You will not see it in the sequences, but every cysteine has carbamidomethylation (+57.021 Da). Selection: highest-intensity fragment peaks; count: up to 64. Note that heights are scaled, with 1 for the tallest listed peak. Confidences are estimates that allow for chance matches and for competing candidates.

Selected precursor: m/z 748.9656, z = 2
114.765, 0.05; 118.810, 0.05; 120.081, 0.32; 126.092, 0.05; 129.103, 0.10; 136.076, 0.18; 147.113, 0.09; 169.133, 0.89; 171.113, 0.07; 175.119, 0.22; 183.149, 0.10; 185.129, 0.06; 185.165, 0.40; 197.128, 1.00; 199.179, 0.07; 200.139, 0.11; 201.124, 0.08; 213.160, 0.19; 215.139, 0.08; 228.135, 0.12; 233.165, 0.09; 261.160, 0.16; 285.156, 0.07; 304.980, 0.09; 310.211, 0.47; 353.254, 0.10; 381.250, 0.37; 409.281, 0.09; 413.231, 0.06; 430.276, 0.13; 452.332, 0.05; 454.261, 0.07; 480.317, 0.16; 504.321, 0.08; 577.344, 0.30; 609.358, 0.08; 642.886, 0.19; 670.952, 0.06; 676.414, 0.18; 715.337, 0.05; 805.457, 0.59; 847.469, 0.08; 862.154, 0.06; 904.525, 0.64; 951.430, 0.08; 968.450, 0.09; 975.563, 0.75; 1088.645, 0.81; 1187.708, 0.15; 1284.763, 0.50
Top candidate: VIPVLAVEVFGVVR
Match confidence: confident
Close rivals: none close
Theoretical neutral mass: 1495.9126 Da; Error: +2.7 ppm; Bond coverage: 10 of 13; Residues whose order the peaks leave open: V1-I2, G11-V13
Assigned peaks: 197.128: int. PV, 169.133: int. PV-CO, 1088.645: y(10), 975.563: y(9), 904.525: y(8), 805.457: y(7), 1284.763: y(12), 310.211: b(3), 185.165: a(2), 381.250: int. PVLA, 120.081: Imm-F, 577.344: y(5), 175.119: y(1), 213.160: b(2), 642.886: y(12)++, 676.414: y(6), 480.317: int. PVLAV, 1187.708: y(11), 430.276: y(4), 409.281: b(4), 609.358: int. PVLAVE, 171.113: int. AV, 185.129: int. LA

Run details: Enzymatic digestion was performed using trypsin. Which instrument and fragmentation? Q Exactive HF-X and HCD.